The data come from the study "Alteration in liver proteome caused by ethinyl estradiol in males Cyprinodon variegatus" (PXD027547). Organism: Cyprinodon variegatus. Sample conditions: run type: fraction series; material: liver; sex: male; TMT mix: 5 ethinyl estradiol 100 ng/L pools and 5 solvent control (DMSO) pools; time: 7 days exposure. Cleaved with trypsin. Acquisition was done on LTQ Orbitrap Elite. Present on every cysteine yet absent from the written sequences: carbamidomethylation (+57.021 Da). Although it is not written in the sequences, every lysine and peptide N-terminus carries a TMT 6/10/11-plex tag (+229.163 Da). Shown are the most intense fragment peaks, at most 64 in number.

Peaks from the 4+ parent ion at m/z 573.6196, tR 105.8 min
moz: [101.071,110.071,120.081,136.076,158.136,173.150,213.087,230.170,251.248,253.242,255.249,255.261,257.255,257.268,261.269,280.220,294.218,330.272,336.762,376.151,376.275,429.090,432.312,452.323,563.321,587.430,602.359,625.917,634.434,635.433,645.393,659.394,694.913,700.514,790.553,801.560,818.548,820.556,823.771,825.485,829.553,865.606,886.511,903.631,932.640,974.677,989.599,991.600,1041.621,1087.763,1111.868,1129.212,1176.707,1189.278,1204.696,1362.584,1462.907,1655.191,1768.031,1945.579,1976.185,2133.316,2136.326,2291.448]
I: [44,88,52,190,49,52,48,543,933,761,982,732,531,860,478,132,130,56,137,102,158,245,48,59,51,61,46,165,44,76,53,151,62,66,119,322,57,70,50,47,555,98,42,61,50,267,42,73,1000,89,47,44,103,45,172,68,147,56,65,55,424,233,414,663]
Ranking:
1. KLEPDYLALGKK | very high
Calculated monoisotopic mass: 2290.4436 Da
Matched intensity: 38%
Backbone bonds with an ion: 9 of 11
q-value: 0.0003
Source protein: Protein disulfide-isomerase A4 (A0A3Q2CL01)
Residues: 552-563
Organism: Cyprinodon variegatus
Order not fixed by the main ion series: P4-D5, G10-K11
Explained peaks: immonium Y 136.08; tag ion 230.17; b1^2+ 294.22; int(PDY) 376.15; y1 376.28; y4^2+ 452.32; b1 587.43; y7^2+ 625.92; b7^2+ 659.39; b8^2+ 694.91; b2 700.51; y3 790.55; a3 801.56; b3 829.55; y4 903.63; y5 974.68; b5 1041.62; y6 1087.76; a6 1176.71; b6 1204.70; y9 1462.91; precursor 2291.45